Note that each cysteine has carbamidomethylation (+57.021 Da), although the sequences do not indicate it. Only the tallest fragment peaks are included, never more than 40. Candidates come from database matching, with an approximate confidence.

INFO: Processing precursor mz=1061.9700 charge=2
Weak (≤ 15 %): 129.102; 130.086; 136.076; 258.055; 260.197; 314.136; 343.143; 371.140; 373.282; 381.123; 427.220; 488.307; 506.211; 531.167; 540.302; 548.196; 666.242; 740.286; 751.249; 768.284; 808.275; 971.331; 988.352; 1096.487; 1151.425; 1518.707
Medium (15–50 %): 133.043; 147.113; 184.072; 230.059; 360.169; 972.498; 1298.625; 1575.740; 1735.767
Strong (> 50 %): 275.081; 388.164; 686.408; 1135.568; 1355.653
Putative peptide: CNICGYGYYGNDPTDLIK
How sure: firm, 99%
PTMs: only the fixed ones; Calculated monoisotopic mass: 2121.9136 Da; Error: +5.6 ppm; Share of listed intensity explained: 92%; Bond coverage: 13 of 17; Species: Homo sapiens
Fragment assignments: y1 at 147.113; y2 at 260.197; y3 at 373.282; y4 at 488.307; y6 at 686.408; y9 at 972.498; y10 at 1135.568; y11 at 1298.625; y12 at 1355.653; y13 at 1518.707; y14 at 1575.740; y15 at 1735.767; b2 at 275.081; b3 at 388.164; b4 at 548.196; b6 at 768.284; b8 at 988.352; b9 at 1151.425; y1-H2O at 129.102; y1-NH3 at 130.086; b2-NH3 at 258.055; b3-NH3 at 371.140; b4-NH3 at 531.167; b6-NH3 at 751.249; b7-NH3 at 808.275; b8-NH3 at 971.331; a1 at 133.043; a3 at 360.169; a6 at 740.286; internal DPT at 314.136; internal CGY at 381.123; internal PTDL at 427.220; internal PTDLI at 540.302; imm. Y at 136.076

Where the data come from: Source organism: Homo sapiens. Experimental condition: material: cell line. The protease here was trypsin. Fragment ions were generated by HCD.